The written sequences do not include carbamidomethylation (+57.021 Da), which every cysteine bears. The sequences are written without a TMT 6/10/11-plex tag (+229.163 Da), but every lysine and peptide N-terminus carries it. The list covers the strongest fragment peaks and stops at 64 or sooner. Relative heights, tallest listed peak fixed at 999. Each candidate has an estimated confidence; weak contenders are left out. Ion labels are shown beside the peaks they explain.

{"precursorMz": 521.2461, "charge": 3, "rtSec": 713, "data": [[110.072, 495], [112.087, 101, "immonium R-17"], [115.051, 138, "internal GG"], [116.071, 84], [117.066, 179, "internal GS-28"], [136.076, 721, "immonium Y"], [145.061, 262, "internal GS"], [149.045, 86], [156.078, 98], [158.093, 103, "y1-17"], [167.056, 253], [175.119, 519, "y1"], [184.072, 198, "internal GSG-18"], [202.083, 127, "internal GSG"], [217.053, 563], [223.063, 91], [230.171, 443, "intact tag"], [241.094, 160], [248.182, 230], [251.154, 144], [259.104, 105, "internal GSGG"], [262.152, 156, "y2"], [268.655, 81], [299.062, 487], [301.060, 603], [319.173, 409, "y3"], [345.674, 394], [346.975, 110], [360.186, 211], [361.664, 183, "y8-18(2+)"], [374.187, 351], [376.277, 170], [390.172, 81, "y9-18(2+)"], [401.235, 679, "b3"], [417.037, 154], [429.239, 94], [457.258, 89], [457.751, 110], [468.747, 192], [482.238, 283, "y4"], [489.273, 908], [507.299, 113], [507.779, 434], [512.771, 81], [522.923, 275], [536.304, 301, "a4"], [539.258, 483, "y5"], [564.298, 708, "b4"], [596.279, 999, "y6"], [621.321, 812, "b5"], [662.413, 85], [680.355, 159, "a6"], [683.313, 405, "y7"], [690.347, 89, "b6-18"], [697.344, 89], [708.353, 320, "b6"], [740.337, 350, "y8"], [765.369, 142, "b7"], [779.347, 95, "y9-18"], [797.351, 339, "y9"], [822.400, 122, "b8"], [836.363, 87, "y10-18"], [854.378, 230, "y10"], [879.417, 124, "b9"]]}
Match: GGGYGSGGGSGGYGSR (prob. 0.99)
Mods: only the fixed ones; Intensity explained: 59%; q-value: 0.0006; Measured neutral mass: 1560.716 Da; Specificity: one end was not made by the enzyme; Residues the ladder does not order: G1-G3

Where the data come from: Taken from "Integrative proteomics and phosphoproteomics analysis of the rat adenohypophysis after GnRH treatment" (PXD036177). The sample material stems from Rattus norvegicus. The sample was digested using trypsin. Spectra from Q Exactive HF, fragmentation method HCD.